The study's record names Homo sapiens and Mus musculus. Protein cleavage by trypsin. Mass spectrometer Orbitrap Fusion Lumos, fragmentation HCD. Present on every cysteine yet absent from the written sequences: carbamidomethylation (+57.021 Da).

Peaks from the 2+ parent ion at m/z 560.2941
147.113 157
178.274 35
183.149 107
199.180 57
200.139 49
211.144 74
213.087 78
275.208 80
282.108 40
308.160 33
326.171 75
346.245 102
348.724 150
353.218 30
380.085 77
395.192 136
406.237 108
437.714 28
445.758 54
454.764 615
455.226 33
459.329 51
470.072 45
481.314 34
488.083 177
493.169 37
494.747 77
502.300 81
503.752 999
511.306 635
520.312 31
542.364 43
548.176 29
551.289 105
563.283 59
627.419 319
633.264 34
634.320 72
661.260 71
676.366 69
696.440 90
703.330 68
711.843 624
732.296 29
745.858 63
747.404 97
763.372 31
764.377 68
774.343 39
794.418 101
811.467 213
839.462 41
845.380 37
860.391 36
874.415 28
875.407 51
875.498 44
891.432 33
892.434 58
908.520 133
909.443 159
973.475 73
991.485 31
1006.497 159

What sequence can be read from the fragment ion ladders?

The precursor has m/z 560.2941 and charge 2+, which gives a neutral mass of 1118.574 Da.

Beginning at water plus a proton (19.018), read the y ions from the C-terminus:
y1 147.113: +128.095 = K
y2 275.208: +128.095 = K
y3 346.245: +71.037 = A
y4 459.329: +113.084 = L/I
y6 627.419: +168.090 = possibly A + P
y7 794.418: +166.999 = S(+79.97)
y8 909.443: +115.025 = D
y9 1006.497: +97.054 = P
Remaining mass between the last y ion and MH+: 113.08 = L/I

b series, N-terminal end first, starting from the mass of a proton (1.007):
b2 211.144: +210.137 = possibly L/I + P
b3 326.171: +115.027 = D
b4 493.169: +166.998 = S(+79.97)
b6 661.260: +168.091 = possibly A + P
b7 774.343: +113.083 = L/I
b8 845.380: +71.037 = A
b9 973.475: +128.095 = K
Remainder from the last b ion to MH+ minus water: 128.10 = K

These steps get as far as LPDS[+79.9663]{168.091}LAKK, leaving the gaps open. Read L as L or I.

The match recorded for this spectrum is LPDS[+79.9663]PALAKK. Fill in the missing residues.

168.091: PA, 168.090 by calculation
Total: 1118.574 Da calculated, 1118.574 Da from the precursor.

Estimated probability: 0.99
Peaks accounted for:
y1	147.113
a2	183.149
internal-AK	200.139
b2	211.144
internal-PD	213.087
y2	275.208
b3-H2O	308.160
b3	326.171
y3	346.245
y7-H3PO4++	348.724
internal-PALA	353.218
internal-PDS[+79.9663]	380.085
b4-H3PO4	395.192
y8-H3PO4++	406.237
y9-H3PO4++	454.764
y8++	455.226
y4	459.329
internal-PALAK	481.314
b4	493.169
y9-H2O++	494.747
y9++	503.752
p-H3PO4++	511.306
internal-PDS[+79.9663]PA	548.176
p-H2O++	551.289
b6-H3PO4	563.283
y6	627.419
a6	633.264
b6	661.260
b7-H3PO4	676.366
y7-H3PO4	696.440
b8-H3PO4	747.404
b7	774.343
y7	794.418
y8-H3PO4	811.467
b8	845.380
b9-H3PO4	875.498
y8-H2O	891.432
y9-H3PO4	908.520
y8	909.443
b9	973.475
y9	1006.497